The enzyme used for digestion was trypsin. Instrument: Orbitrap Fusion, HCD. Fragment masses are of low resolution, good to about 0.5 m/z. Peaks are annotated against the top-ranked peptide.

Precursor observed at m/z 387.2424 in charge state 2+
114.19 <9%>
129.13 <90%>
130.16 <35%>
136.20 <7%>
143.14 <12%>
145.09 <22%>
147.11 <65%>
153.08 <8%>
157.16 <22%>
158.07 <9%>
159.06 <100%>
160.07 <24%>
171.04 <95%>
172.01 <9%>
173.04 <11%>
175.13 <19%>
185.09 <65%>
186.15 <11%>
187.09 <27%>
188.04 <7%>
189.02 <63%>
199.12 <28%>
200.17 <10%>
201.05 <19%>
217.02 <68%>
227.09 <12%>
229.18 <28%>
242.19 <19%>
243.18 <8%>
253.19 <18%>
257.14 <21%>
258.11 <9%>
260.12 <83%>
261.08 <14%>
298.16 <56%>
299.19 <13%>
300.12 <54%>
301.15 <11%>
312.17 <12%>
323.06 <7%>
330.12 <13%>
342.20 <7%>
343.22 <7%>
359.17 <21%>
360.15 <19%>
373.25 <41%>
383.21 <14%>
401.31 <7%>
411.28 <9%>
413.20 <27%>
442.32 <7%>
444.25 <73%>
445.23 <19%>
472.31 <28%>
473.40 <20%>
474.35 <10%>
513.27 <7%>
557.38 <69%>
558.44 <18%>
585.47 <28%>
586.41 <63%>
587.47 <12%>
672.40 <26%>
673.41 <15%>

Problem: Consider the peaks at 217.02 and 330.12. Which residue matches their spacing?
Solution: The residue matching the gap of 113.10 is leucine or isoleucine (L/I), residue mass 113.08.

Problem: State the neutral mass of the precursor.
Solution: 772.470 Da, which is the difference m/z − 1.00728 multiplied by 2.

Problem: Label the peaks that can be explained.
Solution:
147.11  y1 +K
260.12  y2 +L
373.25  y3 +L
444.25  y4 +A
557.38  y5 +I
672.40  y6 +D
217.02  b2 +TD
330.12  b3 +I
401.31  b4 +A
129.13  y1-18
242.19  y2-18
199.12  b2-18
312.17  b3-18
383.21  b4-18
189.02  a2
445.23  y4+i
558.44  y5+i
673.41  y6+i

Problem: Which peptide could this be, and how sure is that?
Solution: TDIALLK
Conf.: firm, 99%

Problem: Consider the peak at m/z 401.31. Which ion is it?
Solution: Ion b4 is the peak at m/z 401.31: the first 4 residues (TDIA), charge 1+.

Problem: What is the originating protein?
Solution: Probable periplasmic serine endoprotease DegP-like (degP, A0A1P8QMN7), residues 171 to 177; it is shared, with other genes numbering 4.